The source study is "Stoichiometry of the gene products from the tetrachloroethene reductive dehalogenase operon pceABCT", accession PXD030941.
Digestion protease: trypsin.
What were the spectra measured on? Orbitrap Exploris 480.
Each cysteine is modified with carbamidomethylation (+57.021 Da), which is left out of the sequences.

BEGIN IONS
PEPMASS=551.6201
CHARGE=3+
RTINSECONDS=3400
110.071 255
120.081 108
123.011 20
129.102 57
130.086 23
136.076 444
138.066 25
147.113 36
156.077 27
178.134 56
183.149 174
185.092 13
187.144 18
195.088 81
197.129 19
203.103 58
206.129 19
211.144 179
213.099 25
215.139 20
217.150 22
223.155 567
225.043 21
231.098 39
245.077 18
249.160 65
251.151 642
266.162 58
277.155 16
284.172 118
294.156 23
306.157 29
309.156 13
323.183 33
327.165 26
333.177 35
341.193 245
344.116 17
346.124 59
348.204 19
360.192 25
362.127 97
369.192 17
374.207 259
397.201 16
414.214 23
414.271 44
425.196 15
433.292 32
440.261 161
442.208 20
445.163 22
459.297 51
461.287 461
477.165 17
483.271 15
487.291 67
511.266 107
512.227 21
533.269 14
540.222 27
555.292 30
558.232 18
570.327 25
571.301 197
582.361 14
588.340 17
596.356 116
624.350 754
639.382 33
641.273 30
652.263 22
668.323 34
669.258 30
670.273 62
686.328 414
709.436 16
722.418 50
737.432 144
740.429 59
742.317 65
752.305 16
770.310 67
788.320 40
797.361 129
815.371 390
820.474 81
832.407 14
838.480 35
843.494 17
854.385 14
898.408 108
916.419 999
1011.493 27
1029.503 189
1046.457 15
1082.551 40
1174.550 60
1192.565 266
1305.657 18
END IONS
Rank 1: HIPIYITEDMVGHK
Posterior probability: 0.99
Modified residues: none | Chemical formula: C75H117N19O21S | Calculated monoisotopic mass: 1651.8392 Da | Precursor error: -0.4 ppm | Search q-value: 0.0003 | Measured neutral mass: 1651.838 Da
Ion assignments:
* 147.113 = y1 +K
* 284.172 = y2 +H
* 341.193 = y3 +G
* 440.261 = y4 +V
* 571.301 = y5 +M
* 686.328 = y6 +D
* 815.371 = y7 +E
* 916.419 = y8 +T
* 1029.503 = y9 +I
* 1192.565 = y10 +Y
* 1305.657 = y11 +I
* 251.151 = b2 +HI
* 348.204 = b3 +P
* 461.287 = b4 +I
* 624.350 = b5 +Y
* 737.432 = b6 +I
* 838.480 = b7 +T
* 1082.551 = b9 +ED
* 129.102 = y1-H2O
* 130.086 = y1-NH3
* 266.162 = y2-H2O
* 323.183 = y3-H2O
* 668.323 = y6-H2O
* 797.361 = y7-H2O
* 898.408 = y8-H2O
* 1011.493 = y9-H2O
* 1174.550 = y10-H2O
* 820.474 = b7-H2O
* 223.155 = a2
* 433.292 = a4
* 596.356 = a5
* 709.436 = a6
* 183.149 = int IP-CO
* 187.144 = int IT-CO
* 195.088 = int GH
* 197.129 = int IT-H2O
* 203.103 = int TE-CO
* 211.144 = int IP
* 215.139 = int IT
* 231.098 = int TE
* 245.077 = int ED
* 249.160 = int IY-CO
* 277.155 = int IY
* 294.156 = int VGH
* 346.124 = int TED
* 374.207 = int PIY
* 425.196 = int MVGH
* 477.165 = int TEDM
* 487.291 = int IPIY
* 588.340 = int PIYIT
* 110.071 = imm(H)
* 136.076 = imm(Y)